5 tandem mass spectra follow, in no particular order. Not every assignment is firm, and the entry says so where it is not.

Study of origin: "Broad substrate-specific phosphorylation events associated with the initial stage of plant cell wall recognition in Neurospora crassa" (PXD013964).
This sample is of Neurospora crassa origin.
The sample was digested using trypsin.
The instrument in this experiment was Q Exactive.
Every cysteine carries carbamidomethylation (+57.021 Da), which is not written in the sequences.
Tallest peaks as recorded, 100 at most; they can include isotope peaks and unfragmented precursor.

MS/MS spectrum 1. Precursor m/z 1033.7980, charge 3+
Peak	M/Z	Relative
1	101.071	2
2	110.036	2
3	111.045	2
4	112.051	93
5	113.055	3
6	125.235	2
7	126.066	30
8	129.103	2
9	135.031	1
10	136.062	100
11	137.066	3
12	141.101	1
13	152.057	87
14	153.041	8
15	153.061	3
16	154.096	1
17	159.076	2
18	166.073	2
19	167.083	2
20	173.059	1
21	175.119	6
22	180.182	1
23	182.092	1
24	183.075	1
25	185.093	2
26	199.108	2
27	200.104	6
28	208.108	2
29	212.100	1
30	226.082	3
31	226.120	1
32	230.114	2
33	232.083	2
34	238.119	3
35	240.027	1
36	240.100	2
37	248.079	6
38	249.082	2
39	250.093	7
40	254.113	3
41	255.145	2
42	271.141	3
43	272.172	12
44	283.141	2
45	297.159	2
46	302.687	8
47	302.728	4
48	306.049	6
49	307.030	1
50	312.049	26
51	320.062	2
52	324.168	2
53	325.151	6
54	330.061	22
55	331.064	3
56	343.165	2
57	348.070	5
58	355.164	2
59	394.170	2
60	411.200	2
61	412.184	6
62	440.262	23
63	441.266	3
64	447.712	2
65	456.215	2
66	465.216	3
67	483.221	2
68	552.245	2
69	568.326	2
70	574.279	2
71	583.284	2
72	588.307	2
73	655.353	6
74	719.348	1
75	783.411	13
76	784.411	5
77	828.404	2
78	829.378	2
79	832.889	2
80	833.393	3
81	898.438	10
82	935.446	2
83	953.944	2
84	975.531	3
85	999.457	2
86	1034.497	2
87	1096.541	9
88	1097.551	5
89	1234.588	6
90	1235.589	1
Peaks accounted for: -
Sequence: no reliable match

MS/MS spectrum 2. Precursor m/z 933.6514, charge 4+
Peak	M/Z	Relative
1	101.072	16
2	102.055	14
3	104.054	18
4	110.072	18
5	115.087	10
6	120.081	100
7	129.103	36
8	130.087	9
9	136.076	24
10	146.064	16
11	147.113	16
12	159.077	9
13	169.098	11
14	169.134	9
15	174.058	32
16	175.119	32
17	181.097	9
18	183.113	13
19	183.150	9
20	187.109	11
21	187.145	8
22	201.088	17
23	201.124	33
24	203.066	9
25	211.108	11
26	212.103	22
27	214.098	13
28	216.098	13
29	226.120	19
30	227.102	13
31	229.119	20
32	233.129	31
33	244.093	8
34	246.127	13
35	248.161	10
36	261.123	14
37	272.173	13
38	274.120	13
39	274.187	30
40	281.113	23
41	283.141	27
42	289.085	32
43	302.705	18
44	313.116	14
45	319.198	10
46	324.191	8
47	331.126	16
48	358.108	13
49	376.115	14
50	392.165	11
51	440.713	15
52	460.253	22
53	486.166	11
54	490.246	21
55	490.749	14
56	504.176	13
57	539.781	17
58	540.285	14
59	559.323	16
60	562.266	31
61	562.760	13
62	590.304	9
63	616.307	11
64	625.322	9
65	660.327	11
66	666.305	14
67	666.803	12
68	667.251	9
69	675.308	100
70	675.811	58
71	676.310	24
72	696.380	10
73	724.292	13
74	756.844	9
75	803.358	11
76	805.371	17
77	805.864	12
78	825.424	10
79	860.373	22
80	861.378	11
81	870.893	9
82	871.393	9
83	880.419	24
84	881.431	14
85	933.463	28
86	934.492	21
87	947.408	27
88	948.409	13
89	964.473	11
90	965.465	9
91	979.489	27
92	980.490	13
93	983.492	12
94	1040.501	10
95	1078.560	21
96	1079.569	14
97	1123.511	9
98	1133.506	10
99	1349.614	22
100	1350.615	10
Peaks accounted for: -
Sequence: no peptide assigned

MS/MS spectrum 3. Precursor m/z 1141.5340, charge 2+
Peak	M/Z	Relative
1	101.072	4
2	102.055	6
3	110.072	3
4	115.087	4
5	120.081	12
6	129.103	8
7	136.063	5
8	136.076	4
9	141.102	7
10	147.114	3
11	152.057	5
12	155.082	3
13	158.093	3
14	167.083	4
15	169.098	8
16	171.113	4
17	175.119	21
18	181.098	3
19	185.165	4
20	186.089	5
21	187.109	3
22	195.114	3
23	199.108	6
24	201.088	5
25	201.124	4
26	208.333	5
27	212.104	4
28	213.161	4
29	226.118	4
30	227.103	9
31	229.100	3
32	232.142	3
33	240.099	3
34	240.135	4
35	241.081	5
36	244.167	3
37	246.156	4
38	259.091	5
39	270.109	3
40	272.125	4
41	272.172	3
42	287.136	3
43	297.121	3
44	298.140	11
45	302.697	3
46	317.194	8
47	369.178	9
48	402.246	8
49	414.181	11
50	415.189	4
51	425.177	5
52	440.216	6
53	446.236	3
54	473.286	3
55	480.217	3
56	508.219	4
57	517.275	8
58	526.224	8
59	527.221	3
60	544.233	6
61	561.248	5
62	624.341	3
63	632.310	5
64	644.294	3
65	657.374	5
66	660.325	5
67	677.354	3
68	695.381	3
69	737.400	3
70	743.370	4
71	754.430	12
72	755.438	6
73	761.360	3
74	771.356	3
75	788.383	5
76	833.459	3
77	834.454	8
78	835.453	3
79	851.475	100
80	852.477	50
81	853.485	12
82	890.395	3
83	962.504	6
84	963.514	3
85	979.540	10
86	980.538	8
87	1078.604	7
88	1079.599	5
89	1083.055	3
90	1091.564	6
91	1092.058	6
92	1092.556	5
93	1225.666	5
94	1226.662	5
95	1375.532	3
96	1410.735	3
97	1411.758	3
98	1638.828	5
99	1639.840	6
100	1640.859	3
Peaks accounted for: -
Sequence: no reliable match

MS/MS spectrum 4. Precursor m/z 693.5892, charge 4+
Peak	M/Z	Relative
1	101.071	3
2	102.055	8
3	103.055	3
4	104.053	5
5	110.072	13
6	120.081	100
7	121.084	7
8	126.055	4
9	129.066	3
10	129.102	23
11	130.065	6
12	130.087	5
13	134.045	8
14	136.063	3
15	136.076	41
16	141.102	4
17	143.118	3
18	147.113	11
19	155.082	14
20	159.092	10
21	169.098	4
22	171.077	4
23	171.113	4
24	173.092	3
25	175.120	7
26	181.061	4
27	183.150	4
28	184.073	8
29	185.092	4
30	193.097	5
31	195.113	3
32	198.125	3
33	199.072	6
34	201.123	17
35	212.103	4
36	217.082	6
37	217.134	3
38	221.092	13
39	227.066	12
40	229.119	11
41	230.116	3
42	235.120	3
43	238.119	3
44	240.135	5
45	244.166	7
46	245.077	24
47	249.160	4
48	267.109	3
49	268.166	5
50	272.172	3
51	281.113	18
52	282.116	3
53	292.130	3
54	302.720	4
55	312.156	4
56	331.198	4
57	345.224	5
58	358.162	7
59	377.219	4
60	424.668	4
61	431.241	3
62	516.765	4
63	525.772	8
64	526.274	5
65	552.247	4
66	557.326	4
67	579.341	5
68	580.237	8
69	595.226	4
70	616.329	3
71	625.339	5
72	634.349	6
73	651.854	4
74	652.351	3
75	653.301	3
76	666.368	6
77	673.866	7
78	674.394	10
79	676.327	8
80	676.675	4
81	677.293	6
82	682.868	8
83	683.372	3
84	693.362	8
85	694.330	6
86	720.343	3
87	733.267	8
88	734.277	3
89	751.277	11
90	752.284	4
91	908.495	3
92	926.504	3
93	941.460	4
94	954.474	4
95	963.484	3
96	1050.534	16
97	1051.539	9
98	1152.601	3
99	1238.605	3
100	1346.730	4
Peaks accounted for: -
Sequence: none found

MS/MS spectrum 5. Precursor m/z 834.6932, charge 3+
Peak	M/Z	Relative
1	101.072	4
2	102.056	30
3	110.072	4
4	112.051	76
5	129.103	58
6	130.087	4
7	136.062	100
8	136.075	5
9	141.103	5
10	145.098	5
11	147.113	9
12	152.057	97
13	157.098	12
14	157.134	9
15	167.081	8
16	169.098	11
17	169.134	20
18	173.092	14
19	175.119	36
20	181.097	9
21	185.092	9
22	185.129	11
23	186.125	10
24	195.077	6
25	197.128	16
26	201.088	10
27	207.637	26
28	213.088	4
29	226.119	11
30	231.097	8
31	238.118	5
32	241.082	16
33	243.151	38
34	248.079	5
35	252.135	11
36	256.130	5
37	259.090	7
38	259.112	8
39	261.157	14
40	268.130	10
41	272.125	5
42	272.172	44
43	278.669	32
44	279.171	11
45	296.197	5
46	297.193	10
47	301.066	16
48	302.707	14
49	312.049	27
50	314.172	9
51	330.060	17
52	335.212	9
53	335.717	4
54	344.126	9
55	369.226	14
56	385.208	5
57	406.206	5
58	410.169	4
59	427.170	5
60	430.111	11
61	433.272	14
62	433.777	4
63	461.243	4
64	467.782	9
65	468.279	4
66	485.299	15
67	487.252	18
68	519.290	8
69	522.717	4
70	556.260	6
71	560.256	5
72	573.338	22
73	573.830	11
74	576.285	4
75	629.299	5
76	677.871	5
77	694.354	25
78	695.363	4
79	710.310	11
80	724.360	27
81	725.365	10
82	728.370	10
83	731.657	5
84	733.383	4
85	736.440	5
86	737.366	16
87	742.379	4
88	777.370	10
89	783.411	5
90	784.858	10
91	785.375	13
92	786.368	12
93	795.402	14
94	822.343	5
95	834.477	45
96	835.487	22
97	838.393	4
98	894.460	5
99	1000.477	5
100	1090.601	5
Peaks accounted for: -
Sequence: not identified